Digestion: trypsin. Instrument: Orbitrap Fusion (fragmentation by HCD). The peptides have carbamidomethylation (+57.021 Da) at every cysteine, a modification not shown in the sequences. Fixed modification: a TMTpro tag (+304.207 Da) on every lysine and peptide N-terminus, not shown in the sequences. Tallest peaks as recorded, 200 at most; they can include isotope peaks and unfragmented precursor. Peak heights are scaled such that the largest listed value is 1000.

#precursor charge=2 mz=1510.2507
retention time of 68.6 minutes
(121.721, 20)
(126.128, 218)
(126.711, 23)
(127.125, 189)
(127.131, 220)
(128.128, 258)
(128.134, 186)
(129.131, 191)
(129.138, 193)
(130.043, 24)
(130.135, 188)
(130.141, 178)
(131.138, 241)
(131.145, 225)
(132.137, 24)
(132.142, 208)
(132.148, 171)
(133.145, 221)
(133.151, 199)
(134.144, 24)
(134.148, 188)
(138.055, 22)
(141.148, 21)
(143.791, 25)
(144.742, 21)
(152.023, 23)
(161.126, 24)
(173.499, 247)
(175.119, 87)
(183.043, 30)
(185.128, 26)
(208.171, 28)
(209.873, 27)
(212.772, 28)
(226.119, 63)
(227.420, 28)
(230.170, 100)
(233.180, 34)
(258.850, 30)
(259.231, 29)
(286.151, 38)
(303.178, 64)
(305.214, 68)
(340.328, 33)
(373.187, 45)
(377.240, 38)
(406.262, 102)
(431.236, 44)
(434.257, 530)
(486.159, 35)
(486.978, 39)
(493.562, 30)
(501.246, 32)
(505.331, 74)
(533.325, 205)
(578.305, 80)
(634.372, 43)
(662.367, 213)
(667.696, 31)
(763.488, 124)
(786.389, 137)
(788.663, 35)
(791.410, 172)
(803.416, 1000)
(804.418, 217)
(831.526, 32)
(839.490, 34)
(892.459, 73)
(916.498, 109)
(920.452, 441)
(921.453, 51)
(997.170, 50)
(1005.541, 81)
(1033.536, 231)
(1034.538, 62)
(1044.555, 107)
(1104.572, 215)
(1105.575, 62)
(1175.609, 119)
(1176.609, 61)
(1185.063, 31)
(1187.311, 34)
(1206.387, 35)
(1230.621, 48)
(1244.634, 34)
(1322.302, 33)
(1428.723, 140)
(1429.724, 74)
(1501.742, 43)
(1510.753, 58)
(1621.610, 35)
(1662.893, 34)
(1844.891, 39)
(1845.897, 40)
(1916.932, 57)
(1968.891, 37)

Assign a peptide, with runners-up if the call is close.
EVEEELAASGGQSPTGEQIPQFQQR - 99%

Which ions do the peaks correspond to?
803.416  y6
434.257  b1
920.452  b5
128.128  reporter
131.138  reporter
1033.536  b6
131.145  reporter
133.145  reporter
127.131  reporter
126.128  reporter
804.418  y6 iso1
1104.572  b7
662.367  b3
132.142  reporter
533.325  b2
133.151  reporter
129.138  reporter
129.131  reporter
127.125  reporter
130.135  reporter
134.148  reporter
128.134  reporter
130.141  reporter
791.410  b4
132.148  reporter
1428.723  y12
786.389  y6-17
1175.609  b8
916.498  y7
1044.555  y8
406.262  a1
175.119  y1
1005.541  a6
578.305  y4
505.331  a2
1429.724  y12 iso1
892.459  a5
305.214  intact tag
303.178  y2
226.119  int PQ
1034.538  b6 iso1
1105.575  b7 iso1
1176.609  b8 iso1
921.453  b5 iso1
1230.621  y10
373.187  int PQF
431.236  y3
1501.742  precursor-17^2
634.372  a3
1845.897  y17 iso1
1844.891  y17
286.151  y2-17
1244.634  b9-18
501.246  int PQFQ
185.128  int LA
132.137  reporter
134.144  reporter

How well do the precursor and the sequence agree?
m/z calculated: 1510.2500. Resulting error: +0.4 ppm.

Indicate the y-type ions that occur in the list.
y1, y2, y3, y4, y6, y7, y8, y10, y12 and y17.

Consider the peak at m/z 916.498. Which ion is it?
m/z 916.498 is labelled y7, which refers to the last 7 residues (IPQFQQR), charge 1+.